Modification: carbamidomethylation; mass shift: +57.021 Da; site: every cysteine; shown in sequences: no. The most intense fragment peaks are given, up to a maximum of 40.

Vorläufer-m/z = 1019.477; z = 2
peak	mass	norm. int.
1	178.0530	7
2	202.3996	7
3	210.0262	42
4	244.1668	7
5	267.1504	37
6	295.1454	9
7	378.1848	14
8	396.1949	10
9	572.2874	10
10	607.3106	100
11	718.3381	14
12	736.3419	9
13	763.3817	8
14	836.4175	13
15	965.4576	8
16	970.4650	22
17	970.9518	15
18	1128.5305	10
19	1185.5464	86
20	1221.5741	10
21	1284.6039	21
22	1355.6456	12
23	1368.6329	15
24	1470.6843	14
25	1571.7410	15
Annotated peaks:
607.3106	y5
836.4175	y7
965.4576	y8
1128.5305	y9
1185.5464	y10
1284.6039	y11
1355.6456	y12
1470.6843	y13
1571.7410	y14
295.1454	b2
396.1949	b3
718.3381	y6-NH3
378.1848	b3-H2O
736.3419	b7-H2O
267.1504	a2
Best match: FFTATDAVGYETQPEFSK
Probability correct: 99%
Other candidates: nothing close
Theoretical neutral mass: 2036.9367 Da
Measured neutral mass: 2036.939 Da

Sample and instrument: For digestion, trypsin was used. Which instrument? Q Exactive.